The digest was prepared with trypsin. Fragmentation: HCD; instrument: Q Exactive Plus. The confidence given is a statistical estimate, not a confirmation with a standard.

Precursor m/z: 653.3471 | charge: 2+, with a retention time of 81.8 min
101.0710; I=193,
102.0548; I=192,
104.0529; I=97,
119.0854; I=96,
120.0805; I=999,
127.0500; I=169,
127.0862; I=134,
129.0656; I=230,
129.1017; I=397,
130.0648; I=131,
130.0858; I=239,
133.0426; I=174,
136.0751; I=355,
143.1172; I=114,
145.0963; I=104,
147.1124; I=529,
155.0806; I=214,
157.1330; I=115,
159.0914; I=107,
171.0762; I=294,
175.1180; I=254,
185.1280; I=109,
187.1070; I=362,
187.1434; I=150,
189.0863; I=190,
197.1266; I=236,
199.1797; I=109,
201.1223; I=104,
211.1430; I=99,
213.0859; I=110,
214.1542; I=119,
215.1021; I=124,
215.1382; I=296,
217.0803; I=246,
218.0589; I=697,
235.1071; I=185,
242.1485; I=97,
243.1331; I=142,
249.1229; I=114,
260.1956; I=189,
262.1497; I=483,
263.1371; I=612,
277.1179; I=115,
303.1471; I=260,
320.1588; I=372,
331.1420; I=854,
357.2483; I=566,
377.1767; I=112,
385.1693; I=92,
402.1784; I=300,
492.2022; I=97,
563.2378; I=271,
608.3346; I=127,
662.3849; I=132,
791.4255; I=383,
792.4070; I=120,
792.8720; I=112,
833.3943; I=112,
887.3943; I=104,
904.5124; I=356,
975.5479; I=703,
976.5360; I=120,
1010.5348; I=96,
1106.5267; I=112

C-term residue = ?
Lysine (K)

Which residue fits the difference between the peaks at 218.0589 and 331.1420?
Spacing 113.0831 -> leucine or isoleucine (L/I), residue mass 113.0841.

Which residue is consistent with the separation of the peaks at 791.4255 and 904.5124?
The spacing of 113.0869 matches leucine or isoleucine (L/I), whose residue mass is 113.0841.

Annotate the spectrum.
  147.1124 y1 +K
  260.1956 y2 +I
  357.2483 y3 +P
  662.3849 y6 +ASF
  791.4255 y7 +E
  904.5124 y8 +I
  975.5479 y9 +A
  218.0589 b2 +C(cam)G
  331.1420 b3 +I
  402.1784 b4 +A
  129.1017 y1-18
  130.0858 y1-17
  133.0426 a1
  303.1471 a3
  157.1330 internal IA-28
  185.1280 internal IA
  211.1430 internal PI
  215.1382 internal IE-28
  235.1071 internal SF
  242.1485 internal GIA
  243.1331 internal IE
  102.0548 imm E
  120.0805 imm F

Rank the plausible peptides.
C(cam)GIAIEASFPIK - almost certain

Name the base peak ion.
It is imm F at m/z 120.0805: the immonium ion of phenylalanine.

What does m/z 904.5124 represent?
The peak at m/z 904.5124 belongs to y8, i.e. the last 8 residues (IEASFPIK), charge 1+.